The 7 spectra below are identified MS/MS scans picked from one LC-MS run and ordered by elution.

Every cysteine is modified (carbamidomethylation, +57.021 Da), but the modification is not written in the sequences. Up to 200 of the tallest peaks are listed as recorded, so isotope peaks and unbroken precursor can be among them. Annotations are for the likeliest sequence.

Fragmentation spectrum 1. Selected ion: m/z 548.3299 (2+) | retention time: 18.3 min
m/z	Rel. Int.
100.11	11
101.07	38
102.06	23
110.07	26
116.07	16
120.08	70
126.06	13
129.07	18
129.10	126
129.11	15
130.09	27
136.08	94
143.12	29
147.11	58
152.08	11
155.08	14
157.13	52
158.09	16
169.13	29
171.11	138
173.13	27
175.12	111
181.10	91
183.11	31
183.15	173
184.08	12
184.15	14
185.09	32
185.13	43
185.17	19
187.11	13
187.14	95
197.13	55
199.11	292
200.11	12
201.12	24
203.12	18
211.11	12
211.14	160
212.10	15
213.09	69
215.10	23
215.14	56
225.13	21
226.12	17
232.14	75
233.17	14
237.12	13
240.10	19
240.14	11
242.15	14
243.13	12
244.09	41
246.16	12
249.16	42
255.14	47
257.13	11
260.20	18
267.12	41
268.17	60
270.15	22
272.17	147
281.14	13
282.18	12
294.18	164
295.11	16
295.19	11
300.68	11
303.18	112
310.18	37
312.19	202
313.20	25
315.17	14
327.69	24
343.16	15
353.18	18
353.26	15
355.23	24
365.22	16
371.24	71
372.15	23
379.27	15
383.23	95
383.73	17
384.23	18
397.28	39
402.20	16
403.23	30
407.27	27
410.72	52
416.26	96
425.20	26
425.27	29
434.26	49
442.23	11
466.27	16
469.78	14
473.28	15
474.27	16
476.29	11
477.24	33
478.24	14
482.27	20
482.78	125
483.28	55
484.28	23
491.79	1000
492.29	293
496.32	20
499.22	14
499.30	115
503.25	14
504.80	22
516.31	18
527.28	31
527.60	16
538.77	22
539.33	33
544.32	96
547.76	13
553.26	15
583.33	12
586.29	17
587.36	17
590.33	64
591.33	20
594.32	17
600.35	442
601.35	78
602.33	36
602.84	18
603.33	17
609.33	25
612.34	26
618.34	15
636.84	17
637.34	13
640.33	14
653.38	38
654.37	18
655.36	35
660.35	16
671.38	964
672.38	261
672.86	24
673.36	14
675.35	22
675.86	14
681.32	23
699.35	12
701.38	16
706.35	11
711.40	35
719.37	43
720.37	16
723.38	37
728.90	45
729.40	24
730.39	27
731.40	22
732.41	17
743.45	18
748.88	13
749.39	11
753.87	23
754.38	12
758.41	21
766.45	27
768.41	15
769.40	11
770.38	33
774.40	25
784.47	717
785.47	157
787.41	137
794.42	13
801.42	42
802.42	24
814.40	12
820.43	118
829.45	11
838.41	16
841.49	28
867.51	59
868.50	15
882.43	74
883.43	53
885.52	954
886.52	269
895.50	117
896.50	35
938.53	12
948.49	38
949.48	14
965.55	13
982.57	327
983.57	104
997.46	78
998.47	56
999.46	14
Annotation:
y1 +R 175.12
y2 +P 272.17
y3 +V 371.24
y4 +Q 499.30
y5 +T 600.35
y5++ 300.68
y6 +A 671.38
y7 +I 784.47
y8 +T 885.52
y9 +P 982.57
y9++ 491.79
b2 +IP 211.14
b3 +T 312.19
b5 +IA 496.32
y1-NH3 158.09
y2-NH3 255.14
y6-H2O 653.38
y8-H2O 867.51
y8-H2O++ 434.26
y9-H2O++ 482.78
b3-H2O 294.18
b4-H2O 407.27
a2 183.15
parent-H2O++ 539.33
int(IA-CO) 157.13
int(VP-CO) 169.13
int(PT-CO) 171.11
int(PT-H2O) 181.10
int(IA) 185.13
int(TI-CO) 187.14
int(VP) 197.13
int(PT) 199.11
int(TI) 215.14
int(PTIA) 383.23
int(PTIAT) 484.28
int(PTIATQ) 612.34
immonium Q 101.07
immonium R 129.11
a2 isotope 184.15
b3-H2O isotope 295.19
b3 isotope 313.20
int(PTIA) isotope 384.23
y9-H2O++ isotope 483.28
y9++ isotope 492.29
y5 isotope 601.35
y6 isotope 672.38
y7 isotope 785.47
y8-H2O isotope 868.50
y8 isotope 886.52
y9 isotope 983.57
Plausible peptides:
* IPTIATQVPR | 99%

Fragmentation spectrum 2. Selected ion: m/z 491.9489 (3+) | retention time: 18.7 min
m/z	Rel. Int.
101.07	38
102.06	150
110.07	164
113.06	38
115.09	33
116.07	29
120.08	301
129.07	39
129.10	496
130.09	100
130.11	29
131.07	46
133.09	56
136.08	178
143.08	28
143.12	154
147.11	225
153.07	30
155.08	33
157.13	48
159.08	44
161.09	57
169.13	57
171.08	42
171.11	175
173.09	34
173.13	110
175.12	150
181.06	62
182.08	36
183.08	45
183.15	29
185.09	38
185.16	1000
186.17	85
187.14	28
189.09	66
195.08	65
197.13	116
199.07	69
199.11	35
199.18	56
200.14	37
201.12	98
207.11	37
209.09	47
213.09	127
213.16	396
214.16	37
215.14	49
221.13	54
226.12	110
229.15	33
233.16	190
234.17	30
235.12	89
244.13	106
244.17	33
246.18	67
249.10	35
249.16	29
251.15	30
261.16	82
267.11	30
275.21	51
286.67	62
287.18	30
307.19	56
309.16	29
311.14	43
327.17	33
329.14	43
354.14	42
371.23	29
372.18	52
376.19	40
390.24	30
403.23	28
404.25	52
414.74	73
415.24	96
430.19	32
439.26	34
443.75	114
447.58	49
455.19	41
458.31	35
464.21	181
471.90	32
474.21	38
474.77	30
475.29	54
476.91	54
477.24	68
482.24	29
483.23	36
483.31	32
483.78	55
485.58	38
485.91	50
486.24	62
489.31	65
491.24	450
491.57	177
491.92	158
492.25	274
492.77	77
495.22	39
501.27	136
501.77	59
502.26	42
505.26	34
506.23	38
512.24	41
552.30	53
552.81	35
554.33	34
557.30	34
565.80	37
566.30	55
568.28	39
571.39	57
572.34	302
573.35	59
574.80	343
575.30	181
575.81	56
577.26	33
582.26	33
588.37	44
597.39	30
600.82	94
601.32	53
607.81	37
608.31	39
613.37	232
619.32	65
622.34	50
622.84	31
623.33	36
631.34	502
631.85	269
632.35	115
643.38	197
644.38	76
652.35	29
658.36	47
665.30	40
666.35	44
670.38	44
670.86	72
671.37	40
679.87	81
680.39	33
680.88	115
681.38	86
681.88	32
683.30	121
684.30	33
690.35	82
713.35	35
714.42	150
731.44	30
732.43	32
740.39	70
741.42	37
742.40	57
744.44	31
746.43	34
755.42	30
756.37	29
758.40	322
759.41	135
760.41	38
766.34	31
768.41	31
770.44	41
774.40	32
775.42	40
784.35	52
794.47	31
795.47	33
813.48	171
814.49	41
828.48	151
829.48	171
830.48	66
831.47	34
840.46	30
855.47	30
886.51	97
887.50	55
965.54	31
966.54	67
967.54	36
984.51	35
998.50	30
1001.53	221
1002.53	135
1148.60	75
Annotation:
y1 +K 147.11
y2 +V 246.18
y4 +GT 404.25
y5 +A 475.29
y6 +P 572.34
y6++ 286.67
y7 +A 643.38
y8 +D 758.40
y9 +K 886.51
y9++ 443.75
y10 +D 1001.53
y10++ 501.27
y11 +F 1148.60
y11++ 574.80
y12++ +I 631.34
y13++ +V 680.88
b2 +LV 213.16
b7 831.47
y1-H2O 129.10
y1-NH3 130.09
y2-NH3 229.15
y6-H2O 554.33
y8-H2O 740.39
y10-NH3 984.51
y11-H2O++ 565.80
y11-NH3++ 566.30
y12-H2O++ 622.34
a2 185.16
int(AG-CO) 101.07
int(AG) 129.07
int(GT) 159.08
int(TV-CO) 173.13
int(TV) 201.12
int(PAG) 226.12
int(IF-CO) 233.16
int(DK) 244.13
int(IF) 261.16
int(PAGT) 327.17
int(IFD) 376.19
int(DKDA) 430.19
int(FDKD) 506.23
immonium F 120.08
y1-H2O isotope 130.11
a2 isotope 186.17
b2 isotope 214.16
int(IF-CO) isotope 234.17
y6++ isotope 287.18
y10++ isotope 501.77
y11++ isotope 575.30
y11++ 2nd isotope 575.81
y12-H2O++ isotope 622.84
y12++ isotope 631.85
y12++ 2nd isotope 632.35
y7 isotope 644.38
y13++ isotope 681.38
y13++ 2nd isotope 681.88
y8 isotope 759.41
y8 2nd isotope 760.41
y10 isotope 1002.53
Plausible peptides:
* LVIFDKDAPAGTVK | 99%
Apparently also in the isolation window: LGTPHHPCLAVLR/3 at m/z 490.94, with b2 171.11, y1 175.12, y4 458.31, y5 571.39, y7 828.48, y8 965.54

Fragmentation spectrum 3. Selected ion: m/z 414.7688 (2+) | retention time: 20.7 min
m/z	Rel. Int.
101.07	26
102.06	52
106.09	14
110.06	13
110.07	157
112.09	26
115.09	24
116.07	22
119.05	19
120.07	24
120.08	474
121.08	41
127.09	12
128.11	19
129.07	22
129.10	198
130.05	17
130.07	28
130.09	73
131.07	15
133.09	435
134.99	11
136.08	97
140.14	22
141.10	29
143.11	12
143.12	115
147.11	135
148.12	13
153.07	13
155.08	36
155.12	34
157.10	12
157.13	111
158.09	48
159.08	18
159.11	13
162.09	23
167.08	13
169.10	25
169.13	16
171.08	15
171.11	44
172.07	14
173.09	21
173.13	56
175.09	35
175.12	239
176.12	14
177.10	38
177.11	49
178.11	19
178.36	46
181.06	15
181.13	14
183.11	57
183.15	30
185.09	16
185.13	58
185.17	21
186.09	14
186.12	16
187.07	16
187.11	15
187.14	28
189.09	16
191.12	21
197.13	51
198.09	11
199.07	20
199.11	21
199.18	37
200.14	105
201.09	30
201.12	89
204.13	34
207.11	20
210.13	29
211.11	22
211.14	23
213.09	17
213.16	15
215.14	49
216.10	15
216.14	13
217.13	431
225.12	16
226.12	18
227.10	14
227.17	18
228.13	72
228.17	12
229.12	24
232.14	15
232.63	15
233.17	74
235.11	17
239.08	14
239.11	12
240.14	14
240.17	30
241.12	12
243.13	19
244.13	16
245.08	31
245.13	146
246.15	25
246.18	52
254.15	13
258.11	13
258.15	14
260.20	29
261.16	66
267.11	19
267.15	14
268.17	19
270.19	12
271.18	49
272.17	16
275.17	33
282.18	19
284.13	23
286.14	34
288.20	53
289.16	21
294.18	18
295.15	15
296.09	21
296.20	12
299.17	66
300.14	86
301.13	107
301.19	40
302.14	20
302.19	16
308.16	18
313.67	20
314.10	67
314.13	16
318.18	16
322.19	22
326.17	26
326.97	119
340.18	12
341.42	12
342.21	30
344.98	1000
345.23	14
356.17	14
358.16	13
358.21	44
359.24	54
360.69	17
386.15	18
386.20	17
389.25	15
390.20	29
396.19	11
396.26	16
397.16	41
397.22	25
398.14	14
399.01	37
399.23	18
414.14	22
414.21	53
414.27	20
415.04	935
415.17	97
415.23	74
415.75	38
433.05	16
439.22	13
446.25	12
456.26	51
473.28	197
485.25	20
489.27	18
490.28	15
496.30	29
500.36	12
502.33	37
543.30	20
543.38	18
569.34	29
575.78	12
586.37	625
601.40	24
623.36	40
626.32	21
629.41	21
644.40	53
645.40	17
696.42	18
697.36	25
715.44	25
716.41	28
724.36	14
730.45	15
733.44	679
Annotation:
y1 +R 175.12
y2 +L 288.20
y3 +T 389.25
y4 +L 502.33
y5 +V 601.40
y6 +N 715.44
b2 +LN 228.13
y1-NH3 158.09
y2-NH3 271.18
b2-NH3 211.11
a2 200.14
immonium R-NH3 112.09
y1 isotope 176.12
Plausible peptides:
* LNVLTLR | 90%
Apparently also in the isolation window: NIGIFAHVDAGK/3 at m/z 414.56, with y1 147.11, y2 204.13, y3 275.17, y4 390.20, y5 489.27, y7 697.36

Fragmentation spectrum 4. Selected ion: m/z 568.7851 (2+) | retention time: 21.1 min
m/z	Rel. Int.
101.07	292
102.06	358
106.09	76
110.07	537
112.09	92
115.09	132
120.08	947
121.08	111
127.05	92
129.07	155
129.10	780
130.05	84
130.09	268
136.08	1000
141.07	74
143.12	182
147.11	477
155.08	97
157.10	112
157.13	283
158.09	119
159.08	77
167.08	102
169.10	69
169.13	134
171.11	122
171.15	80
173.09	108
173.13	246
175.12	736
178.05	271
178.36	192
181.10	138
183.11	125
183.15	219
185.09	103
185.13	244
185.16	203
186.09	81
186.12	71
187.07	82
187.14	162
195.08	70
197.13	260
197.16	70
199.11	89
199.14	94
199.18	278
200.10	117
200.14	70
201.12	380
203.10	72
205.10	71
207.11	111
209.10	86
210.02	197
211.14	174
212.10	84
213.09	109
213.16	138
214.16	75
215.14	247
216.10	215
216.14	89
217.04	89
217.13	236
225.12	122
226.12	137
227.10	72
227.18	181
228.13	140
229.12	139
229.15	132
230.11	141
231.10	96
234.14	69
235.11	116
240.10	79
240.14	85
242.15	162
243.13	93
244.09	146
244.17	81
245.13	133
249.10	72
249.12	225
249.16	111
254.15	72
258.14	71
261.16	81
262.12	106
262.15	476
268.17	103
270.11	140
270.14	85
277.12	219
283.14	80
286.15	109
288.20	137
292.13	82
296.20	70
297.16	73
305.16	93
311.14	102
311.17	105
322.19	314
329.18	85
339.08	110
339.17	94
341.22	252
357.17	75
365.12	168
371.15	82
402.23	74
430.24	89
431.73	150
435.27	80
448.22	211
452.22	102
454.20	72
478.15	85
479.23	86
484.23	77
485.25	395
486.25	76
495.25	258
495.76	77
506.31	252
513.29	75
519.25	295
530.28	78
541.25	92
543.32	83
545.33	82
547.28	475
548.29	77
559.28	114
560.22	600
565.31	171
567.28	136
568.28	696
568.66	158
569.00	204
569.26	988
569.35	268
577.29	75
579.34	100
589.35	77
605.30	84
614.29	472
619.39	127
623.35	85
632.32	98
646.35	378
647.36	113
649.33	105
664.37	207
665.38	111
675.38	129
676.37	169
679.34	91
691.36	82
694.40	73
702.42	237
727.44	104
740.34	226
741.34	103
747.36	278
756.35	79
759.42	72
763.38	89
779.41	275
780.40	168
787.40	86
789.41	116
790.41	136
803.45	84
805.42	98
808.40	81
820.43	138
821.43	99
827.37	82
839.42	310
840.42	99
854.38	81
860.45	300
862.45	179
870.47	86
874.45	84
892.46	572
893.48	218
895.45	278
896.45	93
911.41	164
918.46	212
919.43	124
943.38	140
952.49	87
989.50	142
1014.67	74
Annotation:
y1 +K 147.11
y5 545.33
y6 +M 676.37
y7 +E 805.42
y8 +S 892.46
y9 +P 989.50
y9++ 495.25
b2 +FP 245.13
y1-H2O 129.10
y1-NH3 130.09
y7-H2O 787.40
y9-H2O++ 486.25
a2 217.13
immonium E 102.06
immonium F 120.08
immonium F isotope 121.08
y9++ isotope 495.76
Plausible peptides:
* FPSEMVDAIK | 90%

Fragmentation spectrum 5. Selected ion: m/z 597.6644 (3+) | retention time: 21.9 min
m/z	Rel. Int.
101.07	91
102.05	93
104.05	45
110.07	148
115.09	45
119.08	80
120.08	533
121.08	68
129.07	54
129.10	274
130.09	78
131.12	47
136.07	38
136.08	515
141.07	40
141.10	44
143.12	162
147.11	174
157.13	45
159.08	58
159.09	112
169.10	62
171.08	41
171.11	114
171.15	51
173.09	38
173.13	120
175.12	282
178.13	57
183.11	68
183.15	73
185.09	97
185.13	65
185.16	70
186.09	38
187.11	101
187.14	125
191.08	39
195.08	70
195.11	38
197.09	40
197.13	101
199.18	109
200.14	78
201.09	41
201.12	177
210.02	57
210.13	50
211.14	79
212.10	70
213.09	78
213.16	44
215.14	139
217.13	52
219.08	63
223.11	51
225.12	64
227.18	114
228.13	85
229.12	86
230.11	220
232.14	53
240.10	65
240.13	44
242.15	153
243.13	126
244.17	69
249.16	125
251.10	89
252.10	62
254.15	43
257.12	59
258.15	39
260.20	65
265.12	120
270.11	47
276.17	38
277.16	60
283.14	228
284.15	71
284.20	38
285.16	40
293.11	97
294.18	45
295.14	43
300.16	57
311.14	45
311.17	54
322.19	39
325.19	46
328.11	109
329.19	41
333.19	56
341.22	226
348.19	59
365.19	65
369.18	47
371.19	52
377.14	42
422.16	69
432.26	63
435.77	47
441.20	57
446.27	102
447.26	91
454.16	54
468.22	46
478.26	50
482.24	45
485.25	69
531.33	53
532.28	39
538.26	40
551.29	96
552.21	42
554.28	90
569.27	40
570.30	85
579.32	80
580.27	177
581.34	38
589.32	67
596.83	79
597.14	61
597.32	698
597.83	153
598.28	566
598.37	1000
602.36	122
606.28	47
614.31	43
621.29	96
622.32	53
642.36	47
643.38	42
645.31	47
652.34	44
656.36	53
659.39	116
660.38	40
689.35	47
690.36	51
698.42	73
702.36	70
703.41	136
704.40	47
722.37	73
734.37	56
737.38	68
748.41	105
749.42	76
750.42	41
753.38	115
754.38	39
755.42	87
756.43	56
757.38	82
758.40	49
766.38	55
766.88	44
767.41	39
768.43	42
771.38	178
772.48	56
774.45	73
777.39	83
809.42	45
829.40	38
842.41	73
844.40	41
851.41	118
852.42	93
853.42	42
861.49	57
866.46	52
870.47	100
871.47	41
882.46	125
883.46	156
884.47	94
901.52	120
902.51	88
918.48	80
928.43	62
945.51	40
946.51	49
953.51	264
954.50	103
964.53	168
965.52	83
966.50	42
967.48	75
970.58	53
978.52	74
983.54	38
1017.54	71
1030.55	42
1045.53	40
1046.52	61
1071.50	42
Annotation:
y1 +R 175.12
y3 +SA 333.19
y4 +L 446.27
y6 +GV 602.36
y7 +T 703.41
y8 +A 774.45
b2 +KA 200.14
b10 870.47
b11 +F 1017.54
b2-NH3 183.11
immonium E 102.05
immonium F 120.08
immonium F isotope 121.08
b10 isotope 871.47
Plausible peptides:
* KASIEGVAGGFATGVLSAR | 90%

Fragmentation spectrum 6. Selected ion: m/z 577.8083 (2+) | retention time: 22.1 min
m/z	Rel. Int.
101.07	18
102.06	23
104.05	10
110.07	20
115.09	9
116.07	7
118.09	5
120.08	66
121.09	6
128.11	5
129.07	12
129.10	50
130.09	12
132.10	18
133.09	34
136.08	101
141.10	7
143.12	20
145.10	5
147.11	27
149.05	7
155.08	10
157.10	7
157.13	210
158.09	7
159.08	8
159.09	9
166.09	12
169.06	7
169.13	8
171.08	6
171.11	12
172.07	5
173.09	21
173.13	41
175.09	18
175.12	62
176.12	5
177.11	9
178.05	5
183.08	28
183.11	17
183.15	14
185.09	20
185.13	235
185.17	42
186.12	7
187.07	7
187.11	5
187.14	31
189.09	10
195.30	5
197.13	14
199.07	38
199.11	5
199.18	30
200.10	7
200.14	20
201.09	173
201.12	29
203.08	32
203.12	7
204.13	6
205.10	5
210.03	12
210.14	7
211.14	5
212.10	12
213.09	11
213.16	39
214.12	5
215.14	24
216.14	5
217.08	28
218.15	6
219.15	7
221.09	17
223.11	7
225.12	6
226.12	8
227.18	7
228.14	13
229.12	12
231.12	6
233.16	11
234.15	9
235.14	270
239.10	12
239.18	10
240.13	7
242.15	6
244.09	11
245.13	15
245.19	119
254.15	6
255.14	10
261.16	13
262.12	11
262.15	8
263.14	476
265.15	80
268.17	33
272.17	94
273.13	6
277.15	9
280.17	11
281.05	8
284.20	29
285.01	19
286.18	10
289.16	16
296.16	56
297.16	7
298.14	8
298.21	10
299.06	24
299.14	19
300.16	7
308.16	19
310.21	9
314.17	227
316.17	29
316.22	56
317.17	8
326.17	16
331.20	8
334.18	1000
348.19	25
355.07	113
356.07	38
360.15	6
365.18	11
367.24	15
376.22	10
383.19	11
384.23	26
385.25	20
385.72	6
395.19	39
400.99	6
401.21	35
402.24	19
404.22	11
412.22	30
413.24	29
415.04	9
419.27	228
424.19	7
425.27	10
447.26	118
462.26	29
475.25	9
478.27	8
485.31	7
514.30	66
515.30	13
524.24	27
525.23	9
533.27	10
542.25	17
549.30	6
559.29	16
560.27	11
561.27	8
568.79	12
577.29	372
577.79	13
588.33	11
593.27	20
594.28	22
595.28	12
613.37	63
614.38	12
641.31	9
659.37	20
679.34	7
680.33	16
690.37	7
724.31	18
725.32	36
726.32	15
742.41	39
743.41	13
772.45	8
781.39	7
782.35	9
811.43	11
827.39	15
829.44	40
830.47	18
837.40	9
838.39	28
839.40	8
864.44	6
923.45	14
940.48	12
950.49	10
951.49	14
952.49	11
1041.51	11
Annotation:
y1 +R 175.12
y2 +P 272.17
y3 +E 401.21
y4 +I 514.30
y5 +V 613.37
y6 +E 742.41
y7 +S 829.44
b2 +[Gln->pyro-Glu]-QT 213.09
b3 +L 326.17
b5 +SE 542.25
b6 +V 641.31
y1-NH3 158.09
y2-NH3 255.14
y7-H2O 811.43
b3-H2O 308.16
b4-H2O 395.19
b5-H2O 524.24
a2 185.09
immonium Q 101.07
immonium E 102.06
y1 isotope 176.12
y4 isotope 515.30
y5 isotope 614.38
y6 isotope 743.41
Plausible peptides:
* [Gln->pyro-Glu]-QTLSEVIEPR | 90%

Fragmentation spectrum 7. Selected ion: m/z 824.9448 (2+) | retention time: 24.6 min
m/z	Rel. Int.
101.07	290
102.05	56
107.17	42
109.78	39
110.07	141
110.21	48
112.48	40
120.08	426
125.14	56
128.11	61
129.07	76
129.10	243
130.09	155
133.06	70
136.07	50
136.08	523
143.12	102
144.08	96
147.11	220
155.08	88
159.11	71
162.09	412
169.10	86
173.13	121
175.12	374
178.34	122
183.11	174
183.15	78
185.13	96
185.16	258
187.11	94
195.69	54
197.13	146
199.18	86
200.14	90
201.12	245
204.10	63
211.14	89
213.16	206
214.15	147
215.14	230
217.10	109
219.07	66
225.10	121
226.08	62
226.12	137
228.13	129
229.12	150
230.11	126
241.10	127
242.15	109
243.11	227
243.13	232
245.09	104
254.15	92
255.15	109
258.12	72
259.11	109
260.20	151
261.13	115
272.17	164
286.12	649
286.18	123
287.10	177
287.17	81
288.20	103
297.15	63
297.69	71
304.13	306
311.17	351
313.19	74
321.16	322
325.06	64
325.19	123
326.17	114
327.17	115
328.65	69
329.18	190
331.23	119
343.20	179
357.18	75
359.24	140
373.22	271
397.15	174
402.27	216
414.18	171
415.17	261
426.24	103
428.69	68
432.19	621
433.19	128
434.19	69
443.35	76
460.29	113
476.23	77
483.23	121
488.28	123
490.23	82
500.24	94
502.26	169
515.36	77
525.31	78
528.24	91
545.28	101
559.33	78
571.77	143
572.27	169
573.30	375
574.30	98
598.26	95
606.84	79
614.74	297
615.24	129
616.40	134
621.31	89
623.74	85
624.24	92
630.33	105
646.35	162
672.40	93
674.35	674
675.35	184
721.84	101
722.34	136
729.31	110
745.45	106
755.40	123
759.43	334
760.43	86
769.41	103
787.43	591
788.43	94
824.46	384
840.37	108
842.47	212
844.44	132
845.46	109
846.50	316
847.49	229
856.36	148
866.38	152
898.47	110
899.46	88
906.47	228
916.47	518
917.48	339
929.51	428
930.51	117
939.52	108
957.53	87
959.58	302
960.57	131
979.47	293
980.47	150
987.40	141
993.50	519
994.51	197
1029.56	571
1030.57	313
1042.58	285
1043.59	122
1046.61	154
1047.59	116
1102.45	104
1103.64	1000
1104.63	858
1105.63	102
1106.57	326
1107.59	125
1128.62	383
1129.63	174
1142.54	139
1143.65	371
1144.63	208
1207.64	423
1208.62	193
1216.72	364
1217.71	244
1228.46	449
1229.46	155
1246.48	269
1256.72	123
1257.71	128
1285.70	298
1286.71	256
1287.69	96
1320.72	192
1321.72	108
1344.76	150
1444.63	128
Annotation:
y1 +R 175.12
y2 +I 288.20
y3 +A 359.24
y4 +E 488.28
y5 +A 559.33
y6 +L 672.40
y8 +SM[Oxidation] 906.47
y9 +S 993.50
y10 +L 1106.57
y11 +T 1207.64
y12 +L 1320.72
b2 +VT 201.12
b3 +Q 329.18
y8-CH4SO 842.47
y9-CH4SO 929.51
y10-CH4SO 1042.58
y10-NH3++ 545.28
y12-CH4SO 1256.72
b2-H2O 183.11
b3-H2O 311.17
b5-H2O 525.31
a2 173.13
immonium Q 101.07
immonium E 102.05
y9-CH4SO isotope 930.51
y9 isotope 994.51
y10-CH4SO isotope 1043.59
y12 isotope 1321.72
Plausible peptides:
* VTQLTLSSM[Oxidation]LAEAIR | 90%
Apparently also in the isolation window: HSIM[Oxidation]ENQMDGSVVLEITAETPR/3 at m/z 825.06, with b2 225.10, y2 272.17, y3 373.22, y4 502.26, y5 573.30, y6 674.35, y7 787.43, b7 856.36, y8 916.47, b8 987.40, y9 1029.56, y10 1128.62, b11 1246.48, b13 1444.63

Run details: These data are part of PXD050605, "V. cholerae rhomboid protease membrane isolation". The sample originates from Vibrio cholerae O1 biovar El Tor str. N16961. The protein sample was treated with trypsin for digestion. Instrument = Orbitrap Fusion Lumos.